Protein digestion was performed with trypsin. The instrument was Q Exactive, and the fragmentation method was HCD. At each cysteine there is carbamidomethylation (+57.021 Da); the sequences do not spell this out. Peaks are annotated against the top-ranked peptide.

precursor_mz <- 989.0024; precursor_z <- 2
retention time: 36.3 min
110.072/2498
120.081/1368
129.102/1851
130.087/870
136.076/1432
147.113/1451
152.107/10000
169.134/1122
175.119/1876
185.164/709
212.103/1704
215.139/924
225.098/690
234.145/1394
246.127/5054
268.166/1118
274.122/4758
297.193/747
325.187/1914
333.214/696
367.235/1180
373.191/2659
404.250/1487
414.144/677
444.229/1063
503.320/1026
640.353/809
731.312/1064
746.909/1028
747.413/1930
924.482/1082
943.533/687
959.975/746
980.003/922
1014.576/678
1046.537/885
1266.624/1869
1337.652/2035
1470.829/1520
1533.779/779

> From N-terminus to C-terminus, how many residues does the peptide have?
Peptide length = 18 residues.

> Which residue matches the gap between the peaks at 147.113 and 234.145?
The match is serine (S): gap 87.032, residue mass 87.032.

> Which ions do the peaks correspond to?
246.127 = a2, 274.122 = b2, 373.191 = b3, 1337.652 = y13, 325.187 = internal K(+68.03)AG, 1266.624 = y12, 129.102 = y1-H2O, 404.250 = y4, 147.113 = y1, 136.076 = immonium Y, 234.145 = y2, 367.235 = internal VAK(+68.03), 268.166 = internal AK(+68.03), 444.229 = b4, 503.320 = y5, 980.003 = parent-H2O(2+), 1046.537 = y10, 130.087 = y1-NH3, 640.353 = b5, 1533.779 = y14, 333.214 = y3

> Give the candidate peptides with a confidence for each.
CIVAK(+68.03)AGYAEDEVVAVSK
Conf.: secure, 99%
Not ruled out: -

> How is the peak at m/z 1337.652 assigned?
The peak at m/z 1337.652 is the ion y13, which here means the last 13 residues (AGYAEDEVVAVSK), charge 1+.